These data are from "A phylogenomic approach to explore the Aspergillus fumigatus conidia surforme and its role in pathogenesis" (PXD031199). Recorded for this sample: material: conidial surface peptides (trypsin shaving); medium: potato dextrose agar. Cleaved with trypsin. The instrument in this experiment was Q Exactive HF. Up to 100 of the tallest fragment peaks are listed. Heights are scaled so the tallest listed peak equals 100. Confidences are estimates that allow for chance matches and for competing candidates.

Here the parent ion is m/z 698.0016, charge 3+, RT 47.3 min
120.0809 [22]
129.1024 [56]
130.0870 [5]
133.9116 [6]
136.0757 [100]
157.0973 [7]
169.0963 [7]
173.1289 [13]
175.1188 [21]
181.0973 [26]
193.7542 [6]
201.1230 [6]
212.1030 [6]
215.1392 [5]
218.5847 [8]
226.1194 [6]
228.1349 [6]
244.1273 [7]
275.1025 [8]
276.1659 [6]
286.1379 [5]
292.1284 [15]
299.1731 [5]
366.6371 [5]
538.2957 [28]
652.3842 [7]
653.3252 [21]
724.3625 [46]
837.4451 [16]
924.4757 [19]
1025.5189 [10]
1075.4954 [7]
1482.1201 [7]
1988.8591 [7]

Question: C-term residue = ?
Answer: R (arginine).

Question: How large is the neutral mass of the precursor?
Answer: 2090.983 Da, where the mass equals 3 times (m/z − 1.00728).

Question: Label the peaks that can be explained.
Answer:
y1 +R	175.1188
y2 +T	276.1659
y4 +YV	538.2957
y5 +D	653.3252
y6 +A	724.3625
y7 +L	837.4451
y8 +S	924.4757
y9 +T	1025.5189
b2 +YQ	292.1284
b2-17	275.1025
int(SL-28)	173.1289
int(SL)	201.1230
immonium Y	136.0757

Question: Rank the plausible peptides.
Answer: YQSTKSGDEATSLADYVTR [0.99]

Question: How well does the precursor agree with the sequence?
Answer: The deviation from the calculated m/z of 697.9992 is +3.5 ppm.

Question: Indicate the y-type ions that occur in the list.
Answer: y1, y2, y4, y5, y6, y7, y8 and y9.